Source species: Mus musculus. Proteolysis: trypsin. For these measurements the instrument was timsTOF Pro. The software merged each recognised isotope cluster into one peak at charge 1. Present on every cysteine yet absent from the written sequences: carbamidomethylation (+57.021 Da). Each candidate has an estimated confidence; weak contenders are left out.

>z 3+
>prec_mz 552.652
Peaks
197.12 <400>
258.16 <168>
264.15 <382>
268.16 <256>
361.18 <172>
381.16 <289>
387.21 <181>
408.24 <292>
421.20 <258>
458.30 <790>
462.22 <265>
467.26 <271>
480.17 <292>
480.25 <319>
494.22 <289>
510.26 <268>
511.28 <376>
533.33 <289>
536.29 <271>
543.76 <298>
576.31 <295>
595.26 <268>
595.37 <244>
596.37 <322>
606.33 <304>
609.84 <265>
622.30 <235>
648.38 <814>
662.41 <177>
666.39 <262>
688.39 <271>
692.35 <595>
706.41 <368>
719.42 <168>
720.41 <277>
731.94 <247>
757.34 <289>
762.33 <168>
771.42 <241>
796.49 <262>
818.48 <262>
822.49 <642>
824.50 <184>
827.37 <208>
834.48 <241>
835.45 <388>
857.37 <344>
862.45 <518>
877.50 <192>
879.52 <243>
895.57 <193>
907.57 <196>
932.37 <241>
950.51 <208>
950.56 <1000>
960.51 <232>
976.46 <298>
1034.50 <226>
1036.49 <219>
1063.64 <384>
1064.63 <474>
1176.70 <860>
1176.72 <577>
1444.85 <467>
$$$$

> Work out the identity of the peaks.
458.30 is y4+ | 595.37 is y5+ | 822.49 is y7+ | 950.56 is y8+ | 1063.64 is y9+ | 1176.72 is y10+ | 381.16 is b3+ | 706.41 is b6+ | 834.48 is b7+ | 467.26 is y8-NH3++ | 1444.85 is y12-NH3+ | 462.22 is b4-H2O+ | 688.39 is b6-H2O+

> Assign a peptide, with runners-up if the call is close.
1. GHWVILQNIHLVAR	firm

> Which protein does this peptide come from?
Dynein axonemal heavy chain 17 (Dnah17, A2A520), residues 3926 to 3939.

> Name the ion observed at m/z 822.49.
The peak at m/z 822.49 is y7+: the last 7 residues (NIHLVAR), charge 1+.